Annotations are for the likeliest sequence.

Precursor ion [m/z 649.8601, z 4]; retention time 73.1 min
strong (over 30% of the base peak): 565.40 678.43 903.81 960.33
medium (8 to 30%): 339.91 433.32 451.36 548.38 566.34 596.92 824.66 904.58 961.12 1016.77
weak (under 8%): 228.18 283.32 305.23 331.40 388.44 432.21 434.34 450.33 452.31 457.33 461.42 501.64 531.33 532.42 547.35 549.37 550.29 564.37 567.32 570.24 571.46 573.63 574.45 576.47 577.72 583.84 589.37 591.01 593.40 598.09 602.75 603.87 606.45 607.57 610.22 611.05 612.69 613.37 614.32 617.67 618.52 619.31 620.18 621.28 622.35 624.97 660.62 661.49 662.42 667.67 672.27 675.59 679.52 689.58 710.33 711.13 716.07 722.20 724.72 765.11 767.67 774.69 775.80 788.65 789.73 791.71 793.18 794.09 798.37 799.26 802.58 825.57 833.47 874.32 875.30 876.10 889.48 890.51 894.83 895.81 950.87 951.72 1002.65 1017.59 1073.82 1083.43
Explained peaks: 451.36 y(1) +K(itraq8), 565.40 y(2) +N, 678.43 y(3) +L, 339.91 y(3)++, 433.32 b(1) +(itraq8)-Q, 889.48 b(5), 767.67 b(10)++, 824.66 b(11)++ +N, 903.81 b(13)++ +TG, 960.33 b(14)++ +I, 1016.77 b(15)++ +L, 547.35 y(2)-H2O, 548.38 y(2)-NH3, 661.49 y(3)-NH3, 452.31 y(1) M+1, 549.37 y(2)-NH3 M+1, 566.34 y(2) M+1, 662.42 y(3)-NH3 M+1, 679.52 y(3) M+1, 890.51 b(5) M+1
What it could be:
1) (itraq8)-QPEDDLFDRLNTGILNK(itraq8) (near certain)
Modified residues: an iTRAQ 8-plex tag on the N-terminus and an iTRAQ 8-plex tag on K17; Chemical formula: C100[13C]14H186N30[15N]2O36; Error: -0.2 ppm; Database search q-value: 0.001; Neutral mass: 2595.411 Da; Residues the ladder does not order: P2-D5, L6-L10, T12-G13

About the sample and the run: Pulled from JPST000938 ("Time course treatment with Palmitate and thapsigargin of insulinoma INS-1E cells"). Derived from Rattus rattus. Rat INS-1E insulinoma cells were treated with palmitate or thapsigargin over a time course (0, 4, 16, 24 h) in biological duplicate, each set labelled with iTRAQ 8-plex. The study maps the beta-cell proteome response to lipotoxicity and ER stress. The sample: material: INS-1E insulinoma cells; strain: INS-1E. Peptides were produced with trypsin as the protease. Data were collected with CID fragmentation on LTQ Orbitrap Velos. The fragment scans are low resolution (about ±0.5 m/z).